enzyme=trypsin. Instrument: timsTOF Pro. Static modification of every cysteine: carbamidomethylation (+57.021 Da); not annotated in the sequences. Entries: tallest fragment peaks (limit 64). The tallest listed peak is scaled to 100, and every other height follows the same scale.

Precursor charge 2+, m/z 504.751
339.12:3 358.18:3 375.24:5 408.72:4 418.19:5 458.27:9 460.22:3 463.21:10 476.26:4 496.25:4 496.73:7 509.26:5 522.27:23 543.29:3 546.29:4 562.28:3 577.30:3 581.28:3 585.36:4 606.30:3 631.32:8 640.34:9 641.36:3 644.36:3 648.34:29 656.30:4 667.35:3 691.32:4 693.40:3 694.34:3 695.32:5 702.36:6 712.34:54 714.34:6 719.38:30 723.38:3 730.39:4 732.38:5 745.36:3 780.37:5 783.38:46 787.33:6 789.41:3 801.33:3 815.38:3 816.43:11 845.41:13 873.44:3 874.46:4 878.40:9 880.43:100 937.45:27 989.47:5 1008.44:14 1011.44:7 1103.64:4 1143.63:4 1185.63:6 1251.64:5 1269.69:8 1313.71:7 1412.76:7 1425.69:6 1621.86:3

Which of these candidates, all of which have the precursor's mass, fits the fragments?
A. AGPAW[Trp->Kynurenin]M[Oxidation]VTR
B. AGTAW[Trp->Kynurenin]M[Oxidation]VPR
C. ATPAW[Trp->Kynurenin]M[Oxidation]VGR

A, AGPAW[Trp->Kynurenin]M[Oxidation]VTR. The number of matched b and y ions is 6 for A, 2 for B and 1 for C.

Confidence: good, 90%
Marked peaks: 375.24 y3; 458.27 y4-64; 460.22 y8-18(2+); 522.27 y4; 648.34 y5-64; 694.34 y5-18; 695.32 y5-17; 712.34 y5; 719.38 y6-64; 783.38 y6; 816.43 y7-64; 880.43 y7; 937.45 y8